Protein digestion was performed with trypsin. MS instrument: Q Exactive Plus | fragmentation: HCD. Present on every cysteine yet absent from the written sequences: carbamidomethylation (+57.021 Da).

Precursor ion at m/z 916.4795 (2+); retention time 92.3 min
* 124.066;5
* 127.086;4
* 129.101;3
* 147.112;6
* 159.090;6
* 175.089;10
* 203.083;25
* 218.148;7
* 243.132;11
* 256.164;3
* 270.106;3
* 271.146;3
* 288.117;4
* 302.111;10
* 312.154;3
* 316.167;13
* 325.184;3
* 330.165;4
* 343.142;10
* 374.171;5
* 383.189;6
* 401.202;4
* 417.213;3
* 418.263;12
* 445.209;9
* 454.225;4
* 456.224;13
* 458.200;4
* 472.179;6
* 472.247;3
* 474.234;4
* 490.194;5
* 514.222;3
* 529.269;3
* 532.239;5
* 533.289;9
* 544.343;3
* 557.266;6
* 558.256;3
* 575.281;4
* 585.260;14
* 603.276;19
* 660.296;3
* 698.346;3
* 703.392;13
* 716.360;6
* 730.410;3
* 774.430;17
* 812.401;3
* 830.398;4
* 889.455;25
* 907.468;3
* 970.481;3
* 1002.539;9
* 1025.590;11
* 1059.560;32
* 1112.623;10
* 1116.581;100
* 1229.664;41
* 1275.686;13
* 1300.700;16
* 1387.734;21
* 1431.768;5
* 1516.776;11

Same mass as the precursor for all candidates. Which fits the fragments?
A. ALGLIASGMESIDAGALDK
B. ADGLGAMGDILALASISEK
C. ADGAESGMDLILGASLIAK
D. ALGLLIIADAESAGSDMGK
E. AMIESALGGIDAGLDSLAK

Select E (AMIESALGGIDAGLDSLAK). Matched ions (b and y): 3 for A, 1 for B, 2 for C, 1 for D and 21 for E.

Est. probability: 0.99
Explained peaks:
ion	m/z
y(1)	147.112
y(2)	218.148
y(4)	418.263
y(5)	533.289
y(7)	703.392
y(8)	774.430
y(9)	889.455
y(10)	1002.539
y(11)	1059.560
y(12)	1116.581
y(13)	1229.664
y(14)	1300.700
y(15)	1387.734
y(16)	1516.776
b(2)	203.083
b(3)	316.167
b(4)	445.209
b(5)	532.239
b(6)	603.276
b(7)	716.360
b(9)	830.398
y(1)-H2O	129.101
b(6)-H2O	585.260
b(7)-H2O	698.346
a(2)	175.089
a(4)	417.213
a(6)	575.281
precursor-H2O++	907.468
internal IE	243.132
internal ESA-H2O	270.106
internal ESA	288.117
internal IES-H2O	312.154
internal IES	330.165
internal MIE	374.171
internal IESA	401.202